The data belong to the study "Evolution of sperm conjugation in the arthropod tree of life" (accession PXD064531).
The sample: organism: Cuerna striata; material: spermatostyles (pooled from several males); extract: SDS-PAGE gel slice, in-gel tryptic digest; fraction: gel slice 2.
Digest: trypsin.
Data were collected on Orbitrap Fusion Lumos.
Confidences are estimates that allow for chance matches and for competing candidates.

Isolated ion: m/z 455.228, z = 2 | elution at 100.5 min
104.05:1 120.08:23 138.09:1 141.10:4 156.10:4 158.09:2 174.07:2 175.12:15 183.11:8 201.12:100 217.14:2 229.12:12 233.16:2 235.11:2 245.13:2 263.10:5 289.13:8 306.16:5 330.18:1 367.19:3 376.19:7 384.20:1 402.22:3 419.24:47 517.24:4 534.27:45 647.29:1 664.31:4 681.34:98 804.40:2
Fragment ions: {"y1": 175.12, "y2": 306.16, "y3": 419.24, "y4": 534.27, "y5": 681.34, "b2": 229.12, "b3": 376.19, "y1-NH3": 158.09, "y2-NH3": 289.13, "y3-NH3": 402.22, "y4-NH3": 517.24, "y5-NH3": 664.31, "a2": 201.12, "int(LM-CO)": 217.14, "int(FD-CO)": 235.11, "int(LM)": 245.13, "int(FD)": 263.10, "M immonium": 104.05, "F immonium": 120.08}
Possible peptides:
1) DLFDLMR (99%)
Modified residues: none | Molecular formula: C40H64N10O12S | Calculated monoisotopic mass: 908.4426 Da | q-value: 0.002 | Measured neutral mass: 908.441 Da | Residues the ladder does not order: D1-L2